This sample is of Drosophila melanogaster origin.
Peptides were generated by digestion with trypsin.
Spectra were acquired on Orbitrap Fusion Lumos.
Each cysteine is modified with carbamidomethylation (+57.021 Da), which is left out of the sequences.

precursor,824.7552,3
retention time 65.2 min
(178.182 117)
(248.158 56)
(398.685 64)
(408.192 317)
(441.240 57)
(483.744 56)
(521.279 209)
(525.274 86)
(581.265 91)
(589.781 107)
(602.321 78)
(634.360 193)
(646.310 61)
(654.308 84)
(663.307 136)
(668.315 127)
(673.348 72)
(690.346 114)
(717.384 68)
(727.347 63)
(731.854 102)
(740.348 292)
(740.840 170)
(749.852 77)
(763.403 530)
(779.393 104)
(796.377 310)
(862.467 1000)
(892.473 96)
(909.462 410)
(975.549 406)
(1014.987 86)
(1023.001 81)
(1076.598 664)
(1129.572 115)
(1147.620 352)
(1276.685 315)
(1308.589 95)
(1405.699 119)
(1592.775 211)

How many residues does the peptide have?
23 amino acid residues.

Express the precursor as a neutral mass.
Neutral mass: 2471.244 Da; formula: (m/z − 1.00728) × 3.

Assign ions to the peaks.
  248.158 y2
  398.685 b8^2
  408.192 y3
  483.744 b10^2
  521.279 b5
  589.781 b12-18^2
  634.360 y5
  654.308 b13-18^2
  663.307 b13^2
  668.315 b6
  740.348 b15-18^2
  740.840 b15-17^2
  763.403 y6
  796.377 b8
  862.467 y7
  909.462 b9
  975.549 y8
  1076.598 y9
  1147.620 y10
  1276.685 y11
  1308.589 b13-17
  1405.699 y12
  1592.775 b16-18

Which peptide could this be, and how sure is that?
QLHAAM(ox)AGIGTEEATLVEILCTK
Confidence: confident

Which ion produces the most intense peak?
At m/z 862.467 the ion is y7, which denotes the last 7 residues (VEILCTK), charge 1+.

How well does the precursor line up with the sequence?
The calculated m/z comes out at 824.7539, for an error of +1.5 ppm.

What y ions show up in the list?
y2, y3, y5, y6, y7, y8, y9, y10, y11 and y12.

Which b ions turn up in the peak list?
b5, b6, b8, b9, b10 and b13.